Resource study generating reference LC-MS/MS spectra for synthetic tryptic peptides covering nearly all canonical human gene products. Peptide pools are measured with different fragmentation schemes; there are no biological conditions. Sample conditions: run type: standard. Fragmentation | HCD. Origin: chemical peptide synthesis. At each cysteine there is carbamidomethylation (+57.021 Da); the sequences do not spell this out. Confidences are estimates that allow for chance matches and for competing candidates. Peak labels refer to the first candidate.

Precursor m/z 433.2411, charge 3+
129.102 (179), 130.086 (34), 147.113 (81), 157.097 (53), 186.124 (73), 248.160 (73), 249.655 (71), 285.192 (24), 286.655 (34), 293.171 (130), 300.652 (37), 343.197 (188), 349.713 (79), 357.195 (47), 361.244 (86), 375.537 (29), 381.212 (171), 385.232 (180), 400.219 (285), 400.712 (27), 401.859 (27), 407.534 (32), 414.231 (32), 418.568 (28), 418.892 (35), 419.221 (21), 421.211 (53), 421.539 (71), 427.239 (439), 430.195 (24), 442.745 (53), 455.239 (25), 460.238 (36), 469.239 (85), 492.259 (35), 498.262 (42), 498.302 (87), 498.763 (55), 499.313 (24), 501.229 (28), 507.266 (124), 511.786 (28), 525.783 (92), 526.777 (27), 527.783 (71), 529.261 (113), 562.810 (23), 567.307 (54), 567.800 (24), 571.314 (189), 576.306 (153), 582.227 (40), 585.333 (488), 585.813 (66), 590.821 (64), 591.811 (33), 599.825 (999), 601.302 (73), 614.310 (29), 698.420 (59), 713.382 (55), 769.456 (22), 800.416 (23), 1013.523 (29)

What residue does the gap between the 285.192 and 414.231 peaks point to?
The interval measures 129.039 and matches glutamate (E), residue mass 129.043.

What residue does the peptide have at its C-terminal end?
It is lysine (K).

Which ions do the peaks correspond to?
a2 (129.102), y1-NH3 (130.086), y1 (147.113), b2 (157.097), int GK (186.124), y2 (248.160), y4++ (249.655), b3 (285.192), y5++ (293.171), b6++ (300.652), y6++ (349.713), b7++ (357.195), y3 (361.244), y10+++ (381.212), y7++ (385.232), y11+++ (400.219), b8++ (400.712), b4 (414.231), parent-H2O+++ (427.239), int GKED (430.195), y8++ (442.745), b9-H2O++ (460.238), b9++ (469.239), y9-H2O++ (498.262), y4 (498.302), y9++ (507.266), b10++ (525.783), b5 (529.261), y10++ (571.314), b11++ (576.306), y5 (585.333), y11-H2O++ (590.821), y11++ (599.825), y6 (698.420), b7 (713.382), y7 (769.456), b8 (800.416), y9 (1013.523)

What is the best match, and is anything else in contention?
VGKEDALSHLTK, probability 99%